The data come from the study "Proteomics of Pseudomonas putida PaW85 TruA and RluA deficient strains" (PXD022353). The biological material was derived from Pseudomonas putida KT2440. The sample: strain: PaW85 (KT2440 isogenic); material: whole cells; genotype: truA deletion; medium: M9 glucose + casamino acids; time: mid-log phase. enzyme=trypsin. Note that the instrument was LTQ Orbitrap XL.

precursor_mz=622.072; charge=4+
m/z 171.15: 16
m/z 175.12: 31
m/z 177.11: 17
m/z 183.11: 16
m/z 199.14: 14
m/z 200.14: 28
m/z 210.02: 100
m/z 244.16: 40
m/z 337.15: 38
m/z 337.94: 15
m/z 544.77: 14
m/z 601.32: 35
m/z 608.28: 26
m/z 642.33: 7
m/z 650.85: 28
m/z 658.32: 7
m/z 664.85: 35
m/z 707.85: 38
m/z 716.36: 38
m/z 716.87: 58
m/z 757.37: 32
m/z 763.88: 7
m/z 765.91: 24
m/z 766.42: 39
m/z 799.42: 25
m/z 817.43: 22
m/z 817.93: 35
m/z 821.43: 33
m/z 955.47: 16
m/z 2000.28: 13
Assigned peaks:
* 175.12 = y1
* 244.16 = y3 2+
* 544.77 = y8 2+
* 601.32 = y9 2+
* 650.85 = y10 2+
* 716.36 = y11 2+
* 765.91 = y12 2+
* 199.14 = b2
* 955.47 = b9
* 642.33 = y10-NH3 2+
* 707.85 = y11-NH3 2+
* 821.43 = y13-H2O 2+
* 171.15 = a2
* 716.87 = y11 2+ isotope
First choice: VVQVGDEVEVMVLDIDEERRR
Confidence: 90%
Modifications: none
Formula: C104H177N31O37S
Cleavages seen: 8 of 20
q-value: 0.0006
Taxon: Pseudomonas putida
Residues whose order the peaks leave open: Q3-E9, D14-E18